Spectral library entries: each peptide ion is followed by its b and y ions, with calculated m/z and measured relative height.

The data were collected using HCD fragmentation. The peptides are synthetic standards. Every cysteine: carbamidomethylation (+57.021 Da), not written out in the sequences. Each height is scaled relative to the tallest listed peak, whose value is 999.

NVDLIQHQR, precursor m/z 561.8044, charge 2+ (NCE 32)
peak 175.119 80 "y1"; peak 214.119 320 "b2"; peak 284.651 10 "y4^2"; peak 303.178 110 "y2"; peak 329.146 310 "b3"; peak 341.193 50 "y5^2"
peak 397.735 90 "y6^2"; peak 440.236 210 "y3"; peak 442.230 100 "b4"; peak 455.249 160 "y7^2"; peak 504.783 80 "y8^2"; peak 555.314 10 "b5"
peak 568.295 450 "y4"; peak 681.379 380 "y5"; peak 794.463 270 "y6"; peak 909.490 999 "y7"; peak 1008.559 20 "y8"

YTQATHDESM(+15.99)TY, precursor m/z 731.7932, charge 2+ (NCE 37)
peak 182.081 999 "y1"; peak 265.118 480 "b2"; peak 283.129 669 "y2"; peak 393.177 150 "b3"; peak 430.164 50 "y3"; peak 464.214 110 "b4"
peak 500.190 50 "y8^2"; peak 641.256 130 "b11^2"; peak 702.321 130 "b6"; peak 817.348 390 "b7"; peak 898.325 110 "y7"; peak 946.390 260 "b8"
peak 999.372 90 "y8"; peak 1033.422 330 "b9"; peak 1180.458 70 "b10"

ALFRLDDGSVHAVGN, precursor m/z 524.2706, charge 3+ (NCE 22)
peak 133.061 160 "y1"; peak 185.128 230 "b2"; peak 190.082 180 "y2"; peak 289.151 10 "y3"; peak 342.177 10 "y7^2"; peak 358.708 20 "b6^2"
peak 370.688 20 "y8^2"; peak 416.222 30 "b7^2"; peak 428.201 20 "y9^2"; peak 444.732 20 "b8^2"; peak 488.248 10 "b9^2"; peak 497.247 30 "y5"
peak 596.315 30 "y6"; peak 606.312 60 "b11^2"; peak 620.307 40 "y12^2"; peak 641.831 150 "b12^2"; peak 683.347 30 "y7"; peak 691.365 410 "b13^2"
peak 693.842 999 "y13^2"; peak 716.409 30 "b6"; peak 719.875 370 "b14^2"; peak 740.369 30 "y8"; peak 750.384 50 "y14^2"; peak 831.436 20 "b7"
peak 855.396 20 "y9"; peak 888.457 20 "b8"

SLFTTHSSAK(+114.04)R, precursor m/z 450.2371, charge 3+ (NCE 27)
peak 175.119 10 "y1"; peak 201.123 120 "b2"; peak 400.212 130 "y6^2"; peak 450.736 130 "y7^2"; peak 488.294 20 "y3"; peak 501.260 190 "y8^2"
peak 574.794 999 "y9^2"; peak 631.336 30 "y10^2"; peak 662.358 140 "y5"; peak 799.417 40 "y6"; peak 900.465 30 "y7"

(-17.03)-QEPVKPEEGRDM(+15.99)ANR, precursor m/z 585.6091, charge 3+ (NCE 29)
peak 175.119 20 "y1"; peak 241.082 20 "b2"; peak 338.135 90 "b3"; peak 418.196 130 "y7^2"; peak 437.203 30 "b4"; peak 482.717 70 "y8^2"
peak 507.234 20 "y4"; peak 547.238 20 "y9^2"; peak 567.283 20 "b10^2"; peak 595.765 999 "y10^2"; peak 624.796 20 "b11^2"; peak 659.812 160 "y11^2"
peak 709.346 60 "y12^2"; peak 757.873 40 "y13^2"; peak 920.436 20 "b8"